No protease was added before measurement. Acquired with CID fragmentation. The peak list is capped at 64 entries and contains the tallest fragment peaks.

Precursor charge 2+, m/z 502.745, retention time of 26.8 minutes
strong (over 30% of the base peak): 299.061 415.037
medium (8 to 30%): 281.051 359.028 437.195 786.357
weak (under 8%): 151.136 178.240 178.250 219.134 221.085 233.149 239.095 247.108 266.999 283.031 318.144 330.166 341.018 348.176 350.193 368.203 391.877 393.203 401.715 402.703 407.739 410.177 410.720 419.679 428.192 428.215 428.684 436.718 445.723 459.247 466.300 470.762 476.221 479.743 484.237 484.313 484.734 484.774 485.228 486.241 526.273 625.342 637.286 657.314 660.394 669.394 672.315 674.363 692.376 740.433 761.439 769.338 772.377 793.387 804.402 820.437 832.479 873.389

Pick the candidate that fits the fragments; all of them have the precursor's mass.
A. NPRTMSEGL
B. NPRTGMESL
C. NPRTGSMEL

Answer: B

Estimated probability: 99%
Marked peaks:
- 219.134: y2
- 330.166: y3-H2O
- 348.176: y3
- 350.193: b3-H2O
- 368.203: b3
- 428.192: b8-H2O++
- 428.684: b8-NH3++
- 436.718: y8-H2O++
- 437.195: b8++
- 445.723: y8++
- 526.273: b5
- 637.286: y6
- 657.314: b6
- 672.315: int. PRTGME
- 786.357: b7
- 793.387: y7
- 873.389: b8